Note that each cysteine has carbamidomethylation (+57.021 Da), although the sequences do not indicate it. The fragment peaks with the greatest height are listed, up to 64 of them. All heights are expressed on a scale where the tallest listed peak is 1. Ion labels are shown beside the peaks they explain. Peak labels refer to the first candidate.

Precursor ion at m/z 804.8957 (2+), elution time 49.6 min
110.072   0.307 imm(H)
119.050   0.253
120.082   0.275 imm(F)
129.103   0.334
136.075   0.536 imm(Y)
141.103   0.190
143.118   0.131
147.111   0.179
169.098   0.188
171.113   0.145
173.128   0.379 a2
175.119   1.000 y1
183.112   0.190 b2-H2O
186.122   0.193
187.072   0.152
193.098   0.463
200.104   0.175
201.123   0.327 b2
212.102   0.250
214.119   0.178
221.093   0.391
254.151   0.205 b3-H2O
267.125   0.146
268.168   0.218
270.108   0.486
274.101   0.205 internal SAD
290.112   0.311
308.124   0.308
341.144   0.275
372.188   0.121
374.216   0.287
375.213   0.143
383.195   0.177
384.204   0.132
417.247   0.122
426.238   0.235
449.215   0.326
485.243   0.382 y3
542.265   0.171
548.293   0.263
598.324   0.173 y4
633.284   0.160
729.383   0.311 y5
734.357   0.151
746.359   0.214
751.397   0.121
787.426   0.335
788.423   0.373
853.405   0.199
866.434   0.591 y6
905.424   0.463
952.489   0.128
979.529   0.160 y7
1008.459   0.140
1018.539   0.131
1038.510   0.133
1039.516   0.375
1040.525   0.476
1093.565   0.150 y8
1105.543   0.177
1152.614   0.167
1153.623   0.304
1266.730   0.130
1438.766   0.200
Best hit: ISADENLHMIFYR
Est. probability: 0.99
Precursor mass error: +0.1 ppm | Species: Mycobacterium tuberculosis

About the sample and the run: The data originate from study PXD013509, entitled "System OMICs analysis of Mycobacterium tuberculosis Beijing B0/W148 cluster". The biological source of the sample is Mycobacterium tuberculosis. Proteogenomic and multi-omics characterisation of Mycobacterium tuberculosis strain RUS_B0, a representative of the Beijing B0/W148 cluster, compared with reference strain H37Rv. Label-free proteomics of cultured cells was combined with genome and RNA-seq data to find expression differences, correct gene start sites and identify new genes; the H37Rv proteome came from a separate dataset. Experimental condition: material: cells; medium: Middlebrook 7H9 with OADC; extract: whole-cell lysate, in-gel trypsin digest. The protease here was trypsin. Spectra were acquired on Q Exactive.